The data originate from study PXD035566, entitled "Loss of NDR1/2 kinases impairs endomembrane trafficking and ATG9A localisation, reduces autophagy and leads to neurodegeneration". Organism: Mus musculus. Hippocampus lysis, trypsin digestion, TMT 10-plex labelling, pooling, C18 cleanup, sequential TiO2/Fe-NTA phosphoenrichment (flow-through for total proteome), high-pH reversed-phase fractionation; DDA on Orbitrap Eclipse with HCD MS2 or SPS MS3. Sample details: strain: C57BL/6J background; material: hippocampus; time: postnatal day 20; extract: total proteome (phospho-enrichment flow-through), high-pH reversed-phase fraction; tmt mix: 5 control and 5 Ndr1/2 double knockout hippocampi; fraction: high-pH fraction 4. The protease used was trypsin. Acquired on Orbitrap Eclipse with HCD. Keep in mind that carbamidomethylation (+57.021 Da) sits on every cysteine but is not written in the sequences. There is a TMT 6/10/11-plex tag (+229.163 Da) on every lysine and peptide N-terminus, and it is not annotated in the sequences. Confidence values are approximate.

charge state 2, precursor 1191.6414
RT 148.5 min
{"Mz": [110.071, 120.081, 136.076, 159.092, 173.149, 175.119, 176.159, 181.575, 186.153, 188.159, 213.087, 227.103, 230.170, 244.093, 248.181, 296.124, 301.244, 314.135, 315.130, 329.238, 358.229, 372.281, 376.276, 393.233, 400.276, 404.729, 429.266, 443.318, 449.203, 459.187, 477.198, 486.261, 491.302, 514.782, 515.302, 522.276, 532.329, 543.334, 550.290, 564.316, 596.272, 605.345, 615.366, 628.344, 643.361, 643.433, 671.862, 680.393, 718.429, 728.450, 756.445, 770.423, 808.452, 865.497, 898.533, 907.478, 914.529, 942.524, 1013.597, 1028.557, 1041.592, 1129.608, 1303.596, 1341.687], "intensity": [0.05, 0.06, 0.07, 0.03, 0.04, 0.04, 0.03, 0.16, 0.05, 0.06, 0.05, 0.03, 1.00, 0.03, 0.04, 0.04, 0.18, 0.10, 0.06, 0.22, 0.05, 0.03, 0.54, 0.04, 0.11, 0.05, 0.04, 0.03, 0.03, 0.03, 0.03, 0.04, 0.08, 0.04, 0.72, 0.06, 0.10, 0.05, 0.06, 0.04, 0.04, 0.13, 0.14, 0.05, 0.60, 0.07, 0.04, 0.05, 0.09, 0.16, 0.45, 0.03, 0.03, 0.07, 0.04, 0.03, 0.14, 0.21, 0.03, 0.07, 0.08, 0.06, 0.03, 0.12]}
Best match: VADQLWVPDTYFLNDK [99%]
Chemical formula: C106[13C]8H170N22[15N]2O31; Calculated mass: 2381.2673 Da; Mass error: +0.4 ppm; Explained intensity: 79%; Bond coverage: 14 of 15; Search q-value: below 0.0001; Measured neutral mass: 2381.268 Da
Interpreted peaks: tag ion at 230.170, b3 at 515.302, b4 at 643.361, y1 at 376.276, b5 at 756.445, b1 at 329.238, b6 at 942.524, a1 at 301.244, a5 at 728.450, a6 at 914.529, a4 at 615.366, y3 at 605.345, y9 at 1341.687, b2 at 400.276, internal-PDT at 314.135, y4 at 718.429, y2 at 491.302, b7 at 1041.592, y5 at 865.497, y6 at 1028.557, immonium Y at 136.076, internal-ADQ at 315.130, immonium F at 120.081, y7 at 1129.608, internal-PD at 213.087, internal-PDT-H2O at 296.124, a7 at 1013.597, immonium W at 159.092, internal-DQ at 244.093, internal-PDTY at 477.198, a2 at 372.281